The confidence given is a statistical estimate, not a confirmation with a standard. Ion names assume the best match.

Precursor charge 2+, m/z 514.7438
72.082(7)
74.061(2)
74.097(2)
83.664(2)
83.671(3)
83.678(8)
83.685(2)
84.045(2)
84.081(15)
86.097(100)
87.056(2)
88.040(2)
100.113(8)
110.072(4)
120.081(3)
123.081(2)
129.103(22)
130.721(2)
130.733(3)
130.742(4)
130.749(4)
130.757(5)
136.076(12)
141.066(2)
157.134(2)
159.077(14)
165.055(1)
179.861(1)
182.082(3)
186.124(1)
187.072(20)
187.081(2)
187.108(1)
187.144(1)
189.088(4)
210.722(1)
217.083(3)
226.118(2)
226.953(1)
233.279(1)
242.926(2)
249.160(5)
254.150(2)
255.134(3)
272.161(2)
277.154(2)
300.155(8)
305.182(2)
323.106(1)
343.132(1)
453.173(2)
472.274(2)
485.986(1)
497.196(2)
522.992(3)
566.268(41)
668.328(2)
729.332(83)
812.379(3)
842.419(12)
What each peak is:
* 182.082 = y1
* 566.268 = y5
* 729.332 = y6
* 842.419 = y7
* 187.072 = b2
* 300.155 = b3
* 88.040 = a1
* 159.077 = a2
* 272.161 = a3
* 249.160 = IY-CO internal
* 277.154 = IY internal
* 86.097 = imm(L/I)
* 87.056 = imm(N)
* 136.076 = imm(Y)
Likeliest peptide: DAIYGRNGY
Conf.: high, 99%
PTMs: none
Elemental formula: C45H65N13O15
Monoisotopic mass: 1027.4723 Da
Error: +0.7 ppm
Explained intensity: 67%
Cleavages seen: 4 of 8
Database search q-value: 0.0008
Source protein: Serine/arginine-rich splicing factor 9 (SRSF9, Q13242)
Protein positions: 67-75
Organism: Homo sapiens
Observed mass: 1027.473 Da
Order not shown by the fragments: D1-A2, G5-G8

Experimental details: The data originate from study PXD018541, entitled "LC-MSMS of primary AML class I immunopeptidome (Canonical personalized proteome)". The sample was taken from Homo sapiens. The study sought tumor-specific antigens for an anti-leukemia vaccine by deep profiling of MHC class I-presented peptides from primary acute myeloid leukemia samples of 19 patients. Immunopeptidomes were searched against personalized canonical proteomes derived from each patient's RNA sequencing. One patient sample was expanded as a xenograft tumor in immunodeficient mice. About 98 million thawed leukemic blasts were snap-frozen. MHC class I peptides were immunopurified and analysed by label-free LC-MS/MS on a Q Exactive HF, mostly in two technical replicates per sample. Sample conditions: material: leukemic blasts; clinical group: acute myeloid leukemia; extract: MHC class I peptides. No enzymatic digestion preceded the measurement of these peptides. The instrument in this experiment was Q Exactive HF.